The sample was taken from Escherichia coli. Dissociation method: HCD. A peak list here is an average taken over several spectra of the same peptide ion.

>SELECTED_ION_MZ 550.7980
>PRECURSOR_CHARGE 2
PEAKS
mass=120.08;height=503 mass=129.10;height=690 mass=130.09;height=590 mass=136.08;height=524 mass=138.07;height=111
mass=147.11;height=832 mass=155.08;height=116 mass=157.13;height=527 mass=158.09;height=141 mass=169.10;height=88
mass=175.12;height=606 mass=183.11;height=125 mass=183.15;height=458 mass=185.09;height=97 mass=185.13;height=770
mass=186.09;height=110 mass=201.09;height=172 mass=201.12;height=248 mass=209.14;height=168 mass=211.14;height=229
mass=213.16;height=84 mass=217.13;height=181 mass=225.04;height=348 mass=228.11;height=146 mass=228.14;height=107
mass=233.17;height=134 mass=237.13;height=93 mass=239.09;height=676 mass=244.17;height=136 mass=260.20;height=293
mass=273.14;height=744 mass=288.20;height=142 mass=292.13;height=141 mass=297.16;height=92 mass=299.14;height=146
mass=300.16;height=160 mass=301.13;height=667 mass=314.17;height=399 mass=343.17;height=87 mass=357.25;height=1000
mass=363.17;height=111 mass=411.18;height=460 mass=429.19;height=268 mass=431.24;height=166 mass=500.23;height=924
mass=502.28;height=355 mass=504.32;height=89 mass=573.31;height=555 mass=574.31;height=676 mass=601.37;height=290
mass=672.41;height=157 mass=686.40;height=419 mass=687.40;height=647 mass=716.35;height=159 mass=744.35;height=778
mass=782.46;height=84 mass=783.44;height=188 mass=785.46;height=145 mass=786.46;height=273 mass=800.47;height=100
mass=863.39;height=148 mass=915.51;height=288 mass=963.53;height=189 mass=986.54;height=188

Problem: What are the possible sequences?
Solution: HYQAPFPLK, 0.99

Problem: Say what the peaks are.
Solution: y1 = 147.11, y2 = 260.20, y3 = 357.25, y4 = 504.32, y5 = 601.37, y6 = 672.41, y7 = 800.47, y8 = 963.53, b2 = 301.13, b3 = 429.19, b4 = 500.23, b5 2+ = 299.14, b6 = 744.35, y1-H2O = 129.10, y1-NH3 = 130.09, y7-NH3 = 783.44, b3-H2O = 411.18, a2 = 273.14, a6 = 716.35, int(AP) = 169.10, int(PL-CO) = 183.15, int(PL) = 211.14, int(YQ) = 292.13, int(QAP) = 297.16, int(YQA) = 363.17, F immonium = 120.08, Y immonium = 136.08